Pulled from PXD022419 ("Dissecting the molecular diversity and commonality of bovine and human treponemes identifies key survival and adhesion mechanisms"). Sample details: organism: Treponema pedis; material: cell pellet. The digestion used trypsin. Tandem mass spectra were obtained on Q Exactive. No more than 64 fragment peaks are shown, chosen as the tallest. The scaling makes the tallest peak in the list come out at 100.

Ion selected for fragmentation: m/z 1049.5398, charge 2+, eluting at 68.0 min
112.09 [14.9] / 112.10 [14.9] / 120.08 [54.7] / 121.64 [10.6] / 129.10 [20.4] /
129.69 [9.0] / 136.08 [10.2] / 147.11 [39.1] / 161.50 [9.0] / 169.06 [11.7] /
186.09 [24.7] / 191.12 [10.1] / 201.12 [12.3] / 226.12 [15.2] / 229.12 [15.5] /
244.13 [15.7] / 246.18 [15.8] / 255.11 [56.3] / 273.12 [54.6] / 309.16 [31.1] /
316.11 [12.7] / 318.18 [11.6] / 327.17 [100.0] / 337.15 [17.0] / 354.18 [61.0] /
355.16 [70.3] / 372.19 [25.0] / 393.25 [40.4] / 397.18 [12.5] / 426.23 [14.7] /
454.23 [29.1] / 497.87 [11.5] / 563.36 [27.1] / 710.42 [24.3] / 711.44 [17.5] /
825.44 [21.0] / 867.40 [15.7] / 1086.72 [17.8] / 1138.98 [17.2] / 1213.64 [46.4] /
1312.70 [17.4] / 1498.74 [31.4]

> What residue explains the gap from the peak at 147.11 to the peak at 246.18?
Between the peaks lies a gap of 99.07, matching valine (V), for which the residue mass is 99.07.

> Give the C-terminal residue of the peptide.
Lysine, written K.

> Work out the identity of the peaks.
| m/z | ion |
|---|---|
| 147.11 | y1 +K |
| 246.18 | y2 +V |
| 393.25 | y3 +F |
| 563.36 | y5 +GI |
| 710.42 | y6 +F |
| 825.44 | y7 +D |
| 1213.64 | y11 |
| 1312.70 | y12 +V |
| 186.09 | b2 +QG |
| 273.12 | b3 +S |
| 372.19 | b4 +V |
| 129.10 | y1-H2O |
| 169.06 | b2-NH3 |
| 255.11 | b3-H2O |
| 354.18 | b4-H2O |
| 355.16 | b4-NH3 |
| 454.23 | b5-NH3 |
| 201.12 | int(SI) |
| 226.12 | int(GSV-H2O) |
| 229.12 | int(VE) |
| 244.13 | int(GSV) |
| 316.11 | int(EGE) |
| 318.18 | int(FGI) |
| 120.08 | F immonium |

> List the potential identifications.
QGSVVEGEVSSITDFGIFVK, 99%

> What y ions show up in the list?
y1, y2, y3, y5, y6, y7, y11 and y12.

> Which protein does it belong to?
Cytidylate kinase (cmk, S6A0W4, Treponema pedis), residues 689 to 708.